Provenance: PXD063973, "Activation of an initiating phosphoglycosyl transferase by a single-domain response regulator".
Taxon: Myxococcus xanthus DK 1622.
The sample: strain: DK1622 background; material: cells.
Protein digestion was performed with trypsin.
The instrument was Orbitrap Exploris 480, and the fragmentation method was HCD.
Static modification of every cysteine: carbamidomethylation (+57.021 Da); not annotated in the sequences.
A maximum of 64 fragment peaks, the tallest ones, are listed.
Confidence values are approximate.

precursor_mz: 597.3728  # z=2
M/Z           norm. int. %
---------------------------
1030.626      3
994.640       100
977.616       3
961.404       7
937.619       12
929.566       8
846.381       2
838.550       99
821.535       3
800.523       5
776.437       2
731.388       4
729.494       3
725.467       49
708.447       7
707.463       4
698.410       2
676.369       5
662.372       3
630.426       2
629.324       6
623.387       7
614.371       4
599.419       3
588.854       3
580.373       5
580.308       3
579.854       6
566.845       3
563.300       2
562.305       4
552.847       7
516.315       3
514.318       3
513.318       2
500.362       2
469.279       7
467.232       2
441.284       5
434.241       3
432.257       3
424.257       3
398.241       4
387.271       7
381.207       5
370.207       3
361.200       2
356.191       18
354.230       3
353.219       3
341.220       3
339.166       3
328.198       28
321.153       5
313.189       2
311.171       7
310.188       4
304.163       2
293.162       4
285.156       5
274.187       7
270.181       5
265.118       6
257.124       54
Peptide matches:
1. AQGVLQPILVR (high)
PTMs: none; Elemental formula: C54H96N16O14; Calculated mass: 1192.7292 Da; Share of listed intensity explained: 71%; Cleavages seen: 6 of 10; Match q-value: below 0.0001; From protein: Chromosome-partitioning protein ParB (parB, Q1CVJ4); Protein positions: 71-81; Taxon: Myxococcus xanthus; Observed mass: 1192.731 Da; Residues the ladder does not order: A1-Q2, Q6-I8, V10-R11
Annotated peaks:
ion	m/z
y2	274.187
y3	387.271
y6	725.467
y7	838.550
y8	937.619
y9	994.640
b3	257.124
b4	356.191
b5	469.279
y6-NH3	708.447
y9-NH3	977.616
b4-NH3	339.166
b6-NH3	580.308
a4	328.198
a5	441.284
parent-NH3 2+	588.854
int. GVL	270.181
int. QGV	285.156
int. VLQ	341.220
int. QGVL	398.241